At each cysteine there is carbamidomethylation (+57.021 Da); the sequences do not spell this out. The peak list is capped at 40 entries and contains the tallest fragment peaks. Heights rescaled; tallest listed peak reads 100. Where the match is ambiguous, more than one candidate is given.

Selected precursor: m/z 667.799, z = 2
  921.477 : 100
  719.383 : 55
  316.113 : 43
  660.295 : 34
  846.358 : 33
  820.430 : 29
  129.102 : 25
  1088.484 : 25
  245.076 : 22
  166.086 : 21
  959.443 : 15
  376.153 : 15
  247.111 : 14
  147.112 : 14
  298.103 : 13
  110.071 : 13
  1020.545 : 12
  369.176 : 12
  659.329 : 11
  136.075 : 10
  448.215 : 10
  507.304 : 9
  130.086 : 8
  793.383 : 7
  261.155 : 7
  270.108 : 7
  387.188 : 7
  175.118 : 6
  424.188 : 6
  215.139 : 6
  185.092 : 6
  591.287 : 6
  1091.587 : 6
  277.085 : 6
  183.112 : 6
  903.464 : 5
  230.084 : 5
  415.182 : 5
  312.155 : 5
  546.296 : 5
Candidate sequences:
#1 VM[+15.9949]ELGEPDESGR: secure
Modified residues: oxidation on M2
Calculated mass: 1333.5820 Da
Cleavages seen: 6 of 11
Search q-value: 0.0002
Precursor neutral mass: 1333.583 Da
Termini: one end was not made by the enzyme
Peak assignments: 175.118 y(1), 183.112 b(2)-CH4SO, 247.111 b(2), 312.155 b(3)-CH4SO, 376.153 b(3), 448.215 y(4), 660.295 y(6), 846.358 y(8), 959.443 y(9), 1088.484 y(10)

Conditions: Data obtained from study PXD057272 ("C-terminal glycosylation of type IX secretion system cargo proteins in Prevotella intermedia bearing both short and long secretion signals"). Sample source (organism): Prevotella intermedia ATCC 25611 = DSM 20706. Sample conditions: strain: ATCC 25611; medium: brain-heart infusion and tryptic soy broth with hemin, vitamin K and cysteine; time: 24 h growth. Protease for the digest: trypsin. Instrument of acquisition: Orbitrap Fusion Lumos.